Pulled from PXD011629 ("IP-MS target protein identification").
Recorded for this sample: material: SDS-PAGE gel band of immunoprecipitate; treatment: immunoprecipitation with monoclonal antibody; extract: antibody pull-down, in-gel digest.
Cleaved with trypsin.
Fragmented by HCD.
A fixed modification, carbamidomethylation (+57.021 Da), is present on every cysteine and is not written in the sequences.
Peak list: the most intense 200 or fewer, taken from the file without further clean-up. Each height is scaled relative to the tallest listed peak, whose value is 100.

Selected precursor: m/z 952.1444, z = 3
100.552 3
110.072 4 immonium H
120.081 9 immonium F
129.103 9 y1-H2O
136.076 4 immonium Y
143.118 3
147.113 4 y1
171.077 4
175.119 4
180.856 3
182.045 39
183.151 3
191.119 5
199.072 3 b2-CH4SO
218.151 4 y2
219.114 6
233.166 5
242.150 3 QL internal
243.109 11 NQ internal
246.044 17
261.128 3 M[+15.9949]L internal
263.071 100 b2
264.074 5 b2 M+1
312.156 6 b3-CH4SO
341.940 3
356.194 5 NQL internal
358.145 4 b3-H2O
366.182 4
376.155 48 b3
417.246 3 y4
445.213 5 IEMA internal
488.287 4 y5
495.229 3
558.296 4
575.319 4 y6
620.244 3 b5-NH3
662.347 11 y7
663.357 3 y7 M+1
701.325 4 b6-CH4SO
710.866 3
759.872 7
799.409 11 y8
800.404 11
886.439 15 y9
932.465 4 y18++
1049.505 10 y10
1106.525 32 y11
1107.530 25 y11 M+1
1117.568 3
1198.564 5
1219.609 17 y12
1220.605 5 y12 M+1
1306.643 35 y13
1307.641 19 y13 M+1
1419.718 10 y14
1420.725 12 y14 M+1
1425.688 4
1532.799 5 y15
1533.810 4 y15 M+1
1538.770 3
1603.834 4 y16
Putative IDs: {"DM[+15.9949]LFNQLIEMALLSLGYSHSSAAQAK": 0.99}
Elemental formula: C125H200N32O40S2 | Precursor error: +2.5 ppm | Matched intensity: 77% | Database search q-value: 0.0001 | Neutral mass: 2853.411 Da | Order not shown by the fragments: D1-M2, F4-I8, E9-M10, A23-Q24